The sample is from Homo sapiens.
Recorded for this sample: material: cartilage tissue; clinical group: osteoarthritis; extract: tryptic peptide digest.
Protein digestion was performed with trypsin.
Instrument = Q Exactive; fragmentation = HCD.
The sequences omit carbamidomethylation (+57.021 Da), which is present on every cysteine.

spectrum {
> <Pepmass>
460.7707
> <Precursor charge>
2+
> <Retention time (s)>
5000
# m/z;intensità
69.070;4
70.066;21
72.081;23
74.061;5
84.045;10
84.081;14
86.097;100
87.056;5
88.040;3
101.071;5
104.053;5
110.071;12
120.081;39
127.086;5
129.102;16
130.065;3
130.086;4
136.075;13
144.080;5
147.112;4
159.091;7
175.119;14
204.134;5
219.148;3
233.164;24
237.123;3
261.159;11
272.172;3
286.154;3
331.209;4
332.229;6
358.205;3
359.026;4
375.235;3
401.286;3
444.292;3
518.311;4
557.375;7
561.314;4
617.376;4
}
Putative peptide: [Carbamyl]-IFVWKGK (45%); IFVWK[Carbamyl]GK (25%)
Localization is not certain.
Fragment matches, taking the likeliest candidate: 147.112 y_1 +K, 204.134 y_2 +G, 332.229 y_3 +K, 518.311 y_4 +W, 617.376 y_5 +V, 130.086 y_1-NH3, 286.154 b_2-H2O, 129.102 a_1, 375.235 a_3, 561.314 FVWK internal, 72.081 immonium V, 84.081 immonium K-NH3, 86.097 immonium L/I, 120.081 immonium F, 159.091 immonium W